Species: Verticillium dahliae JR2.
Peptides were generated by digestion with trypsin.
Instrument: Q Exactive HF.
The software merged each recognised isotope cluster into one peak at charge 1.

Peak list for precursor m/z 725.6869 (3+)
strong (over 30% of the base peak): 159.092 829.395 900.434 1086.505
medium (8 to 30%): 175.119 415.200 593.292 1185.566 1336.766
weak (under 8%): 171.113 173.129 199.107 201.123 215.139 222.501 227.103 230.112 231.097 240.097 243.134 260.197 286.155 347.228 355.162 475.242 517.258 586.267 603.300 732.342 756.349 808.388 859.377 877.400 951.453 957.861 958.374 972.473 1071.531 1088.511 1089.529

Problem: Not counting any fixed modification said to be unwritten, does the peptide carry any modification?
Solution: No, none.

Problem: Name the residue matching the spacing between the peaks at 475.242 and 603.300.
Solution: Here the gap is 128.058, a match for glutamine (Q) with its residue mass of 128.059.

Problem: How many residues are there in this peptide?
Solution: 19 residues in total.

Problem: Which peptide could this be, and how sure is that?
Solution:
1. LGTQFASDGIVWAPEQYHR - strong, 90%

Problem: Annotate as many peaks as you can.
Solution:
159.092	immonium W
171.113	b2
175.119	y1
199.107	internal PE-CO
227.103	internal PE
230.112	internal TQ
286.155	internal VW
355.162	internal PEQ
415.200	y6++
475.242	y3
586.267	y4-NH3
593.292	y9++
603.300	y4
732.342	y5
829.395	y6
877.400	b9
900.434	y7
972.473	b10-H2O
1086.505	y8
1185.566	y9

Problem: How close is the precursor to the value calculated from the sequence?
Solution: theoretical_mz=725.6921; error=-7.2 ppm.

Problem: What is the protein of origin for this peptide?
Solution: DUF1750-domain-containing protein (BJF96_g4778, A0AA44WMC1), residues 81 to 99 (shared; other genes: 1).

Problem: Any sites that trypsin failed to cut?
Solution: No, none.

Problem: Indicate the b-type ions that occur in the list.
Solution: b2 and b9.